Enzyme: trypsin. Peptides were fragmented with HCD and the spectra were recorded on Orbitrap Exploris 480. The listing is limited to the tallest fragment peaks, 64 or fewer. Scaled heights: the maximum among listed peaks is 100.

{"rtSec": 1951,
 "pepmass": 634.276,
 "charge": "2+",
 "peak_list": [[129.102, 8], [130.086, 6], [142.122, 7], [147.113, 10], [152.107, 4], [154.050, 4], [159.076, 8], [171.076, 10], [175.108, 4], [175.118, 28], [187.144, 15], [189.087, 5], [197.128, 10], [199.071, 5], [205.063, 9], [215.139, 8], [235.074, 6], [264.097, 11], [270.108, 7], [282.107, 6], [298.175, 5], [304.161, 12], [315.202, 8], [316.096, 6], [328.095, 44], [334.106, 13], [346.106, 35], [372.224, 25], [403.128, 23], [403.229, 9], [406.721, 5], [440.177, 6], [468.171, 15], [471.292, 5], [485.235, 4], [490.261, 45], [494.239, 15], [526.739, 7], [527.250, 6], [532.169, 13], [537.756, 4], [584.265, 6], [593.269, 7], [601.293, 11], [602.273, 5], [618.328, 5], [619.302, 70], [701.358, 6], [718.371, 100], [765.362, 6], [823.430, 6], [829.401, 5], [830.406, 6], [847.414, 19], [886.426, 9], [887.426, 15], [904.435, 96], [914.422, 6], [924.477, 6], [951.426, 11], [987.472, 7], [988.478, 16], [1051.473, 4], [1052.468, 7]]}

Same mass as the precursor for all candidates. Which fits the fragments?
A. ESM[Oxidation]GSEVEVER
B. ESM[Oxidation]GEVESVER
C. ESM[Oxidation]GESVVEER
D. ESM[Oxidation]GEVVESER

The peptide is ESM[Oxidation]GEVESVER (B). Matched fragment ions of the b and y series: 6 for A, 9 for B, 6 for C and 7 for D.

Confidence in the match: firm
Assigned peaks:
  175.118 y1
  189.087 a2
  199.071 b2-H2O
  205.063 int. M[Oxidation]G
  235.074 int. SM[Oxidation]
  304.161 y2
  316.096 int. M[Oxidation]GE-H2O
  334.106 int. M[Oxidation]GE
  346.106 b3-H2O
  403.128 b4-H2O
  403.229 y3
  490.261 y4
  532.169 b5-H2O
  601.293 y5-H2O
  602.273 y5-NH3
  619.302 y5
  718.371 y6
  829.401 y7-H2O
  847.414 y7
  886.426 y8-H2O
  904.435 y8
  987.472 y9-CH4SO
  1051.473 y9